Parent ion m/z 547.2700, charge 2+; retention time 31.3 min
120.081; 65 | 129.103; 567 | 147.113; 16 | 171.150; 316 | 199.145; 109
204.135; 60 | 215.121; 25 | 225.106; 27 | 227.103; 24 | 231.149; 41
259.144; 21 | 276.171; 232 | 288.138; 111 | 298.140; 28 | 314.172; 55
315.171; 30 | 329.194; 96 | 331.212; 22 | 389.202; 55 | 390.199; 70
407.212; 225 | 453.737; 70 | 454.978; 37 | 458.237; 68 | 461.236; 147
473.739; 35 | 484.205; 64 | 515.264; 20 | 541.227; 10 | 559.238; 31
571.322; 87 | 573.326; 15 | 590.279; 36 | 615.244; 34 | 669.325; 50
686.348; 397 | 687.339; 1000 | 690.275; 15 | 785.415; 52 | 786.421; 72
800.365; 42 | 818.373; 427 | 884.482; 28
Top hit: FKMPEAGEGK
Confidence: 90%
Modified residues: none; Mass error: -1.8 ppm; Explained intensity: 64%; Backbone bonds with an ion: 8 of 9; Protein match: X antigen family member 2 (XAGE2, Q96GT9); Residues: 99-108
Fragment matches: 147.11 y1, 204.14 y2, 390.20 y4, 461.24 y5, 590.28 y6, 687.34 y7, 818.37 y8, 473.74 y9^2+, 276.17 b2, 407.21 b3, 129.10 y1-H2O, 669.33 y7-H2O, 800.37 y8-H2O, 259.14 b2-NH3, 389.20 b3-H2O, 227.10 internal PE, 298.14 internal PEA, 484.21 internal PEAGE, 541.23 internal PEAGEG, 120.08 immonium F

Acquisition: The analysed material came from Homo sapiens. Fragment ions were generated by HCD.